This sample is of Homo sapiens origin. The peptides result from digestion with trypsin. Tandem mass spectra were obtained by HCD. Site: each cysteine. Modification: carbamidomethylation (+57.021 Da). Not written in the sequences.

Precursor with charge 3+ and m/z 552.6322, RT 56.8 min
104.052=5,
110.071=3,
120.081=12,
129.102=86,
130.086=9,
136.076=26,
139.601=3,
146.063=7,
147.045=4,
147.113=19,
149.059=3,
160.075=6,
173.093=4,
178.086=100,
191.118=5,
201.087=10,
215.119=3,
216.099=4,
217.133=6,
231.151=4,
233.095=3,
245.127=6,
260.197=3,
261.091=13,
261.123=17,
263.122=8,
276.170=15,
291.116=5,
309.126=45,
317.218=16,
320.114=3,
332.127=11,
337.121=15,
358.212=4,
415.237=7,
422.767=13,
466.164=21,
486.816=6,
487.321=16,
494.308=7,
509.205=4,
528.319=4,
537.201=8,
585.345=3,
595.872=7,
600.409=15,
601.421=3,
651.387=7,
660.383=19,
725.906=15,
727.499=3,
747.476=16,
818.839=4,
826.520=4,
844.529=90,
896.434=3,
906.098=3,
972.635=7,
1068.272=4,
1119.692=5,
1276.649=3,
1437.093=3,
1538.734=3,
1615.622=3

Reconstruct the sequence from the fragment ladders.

A precursor at m/z 552.6322 with charge 3+ means a neutral mass of 1654.875 Da.

Here is the y series, read from the C-terminus and starting from water plus a proton (19.018):
y1 147.113: +128.095 = K
y2 260.197: +113.084 = L/I
y3 317.218: +57.021 = G
y5 487.321: +170.103 = perhaps A + V, or G + L/I (order unknown)
y6 600.409: +113.088 = L/I
y7 747.476: +147.067 = F
y8 844.529: +97.053 = P
y9 972.635: +128.106 = K
y10 1119.692: +147.057 = F
Last y ion to whole peptide (MH+): 536.19 = an unresolved gap

b-ion series, N-terminus onward, starting at 1.007 (a proton):
b? 337.121: +336.114 = an unresolved gap
b? 466.164: +129.043 = E
b? 537.201: +71.037 = A

So far the sequence reads [336.114]EAFKPFL[170.103]GLK, with masses in place of the unread parts. L stands for leucine or isoleucine, which have the same mass.

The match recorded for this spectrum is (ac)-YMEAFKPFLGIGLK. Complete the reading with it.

336.114 Da is (ac)-YM, whose residues add up to 336.114.
170.103 Da is GI, whose residues add up to 170.106.
The whole peptide comes to 1654.879 Da, against 1654.875 measured.

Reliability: 0.99
Matched peaks:
147.113 y1
260.197 y2
317.218 y3
487.321 y5
600.409 y6
747.476 y7
844.529 y8
422.767 y8²⁺
972.635 y9
486.816 y9²⁺
1119.692 y10
595.872 y11²⁺
660.383 y12²⁺
725.906 y13²⁺
337.121 b2
466.164 b3
537.201 b4
129.102 y1-H2O
130.086 y1-NH3
651.387 y12-H2O²⁺
178.086 a1
309.126 a2
509.205 a4
173.093 int. EA-CO
201.087 int. EA
217.133 int. PF-CO
233.095 int. ME-CO
245.127 int. PF
261.091 int. ME
276.170 int. FK
332.127 int. MEA
358.212 int. PFL
415.237 int. PFLG
528.319 int. PFLGI
104.052 imm(M)
120.081 imm(F)
136.076 imm(Y)